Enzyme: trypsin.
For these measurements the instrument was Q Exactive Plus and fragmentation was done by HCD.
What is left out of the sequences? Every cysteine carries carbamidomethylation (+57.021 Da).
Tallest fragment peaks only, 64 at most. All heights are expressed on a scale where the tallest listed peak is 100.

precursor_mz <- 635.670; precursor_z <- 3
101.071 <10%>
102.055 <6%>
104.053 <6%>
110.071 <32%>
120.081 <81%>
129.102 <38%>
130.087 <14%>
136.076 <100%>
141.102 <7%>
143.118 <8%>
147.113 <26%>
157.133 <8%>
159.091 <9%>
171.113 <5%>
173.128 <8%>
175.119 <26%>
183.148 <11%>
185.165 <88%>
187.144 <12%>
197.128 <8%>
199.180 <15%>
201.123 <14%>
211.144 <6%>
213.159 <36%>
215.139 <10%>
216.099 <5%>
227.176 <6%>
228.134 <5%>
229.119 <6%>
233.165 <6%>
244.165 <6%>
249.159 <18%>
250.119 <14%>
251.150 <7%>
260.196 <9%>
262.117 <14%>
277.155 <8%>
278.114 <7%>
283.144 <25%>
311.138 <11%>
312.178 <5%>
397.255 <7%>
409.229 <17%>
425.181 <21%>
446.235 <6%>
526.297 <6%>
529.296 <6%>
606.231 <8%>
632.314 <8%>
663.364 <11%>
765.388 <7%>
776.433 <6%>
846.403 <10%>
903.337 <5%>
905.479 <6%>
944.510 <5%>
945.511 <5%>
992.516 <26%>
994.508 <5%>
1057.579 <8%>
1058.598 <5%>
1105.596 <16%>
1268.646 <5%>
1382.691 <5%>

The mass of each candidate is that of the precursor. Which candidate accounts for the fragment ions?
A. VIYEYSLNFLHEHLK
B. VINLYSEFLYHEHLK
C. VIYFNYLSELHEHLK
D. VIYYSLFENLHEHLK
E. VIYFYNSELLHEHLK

C

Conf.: 99%
Marked peaks: 102.055 = E immonium, 110.071 = H immonium, 120.081 = F immonium, 129.102 = y1-H2O, 130.087 = y1-NH3, 136.076 = Y immonium, 147.113 = y1, 173.128 = internal LS-CO, 185.165 = a2, 201.123 = internal LS, 213.159 = b2, 249.159 = internal IY-CO, 250.119 = internal NY-CO, 251.150 = internal LH, 260.196 = y2, 262.117 = internal FN, 277.155 = internal IY, 278.114 = internal NY, 283.144 = internal YF-CO, 311.138 = internal YF, 397.255 = y3, 425.181 = internal YFN, 526.297 = y4, 663.364 = y5, 765.388 = y12^2+, 776.433 = y6, 905.479 = y7, 992.516 = y8, 1105.596 = y9, 1268.646 = y10, 1382.691 = y11